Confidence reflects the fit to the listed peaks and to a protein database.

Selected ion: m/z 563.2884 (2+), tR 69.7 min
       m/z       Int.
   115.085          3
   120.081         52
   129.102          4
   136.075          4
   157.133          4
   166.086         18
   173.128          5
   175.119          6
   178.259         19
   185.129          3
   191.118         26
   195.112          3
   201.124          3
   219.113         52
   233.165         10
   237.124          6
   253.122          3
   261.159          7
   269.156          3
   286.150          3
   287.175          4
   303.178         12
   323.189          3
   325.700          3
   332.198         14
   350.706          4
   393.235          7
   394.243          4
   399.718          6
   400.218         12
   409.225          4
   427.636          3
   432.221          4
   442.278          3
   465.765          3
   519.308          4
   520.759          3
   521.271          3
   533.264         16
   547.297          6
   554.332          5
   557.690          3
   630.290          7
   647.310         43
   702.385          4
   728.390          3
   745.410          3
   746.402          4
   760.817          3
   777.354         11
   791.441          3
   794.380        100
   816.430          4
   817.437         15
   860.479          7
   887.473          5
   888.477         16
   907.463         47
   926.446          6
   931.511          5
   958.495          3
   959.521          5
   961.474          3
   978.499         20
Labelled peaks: 175.119 y1, 303.178 y2, 432.221 y3, 533.264 y4, 647.310 y5, 794.380 y6, 907.463 y7, 978.499 y8, 219.113 b2, 332.198 b3, 286.150 y2-NH3, 630.290 y5-NH3, 777.354 y6-NH3, 961.474 y8-NH3, 191.118 a2, 157.133 internal-AI-CO, 185.129 internal-AI, 233.165 internal-IF-CO, 261.159 internal-IF, 120.081 imm F
Shortlist: {"FAIFNTEQR": "50%", "FALFNTEQR": "50%"}
I/L variants: identical fragment masses.

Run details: Source species: Homo sapiens. Conditions of this sample: clinical group: acute myeloid leukemia; extract: HLA-bound peptides (immunoprecipitation). Digestion: none; peptides measured without protease treatment. Fragmentation was carried out by HCD.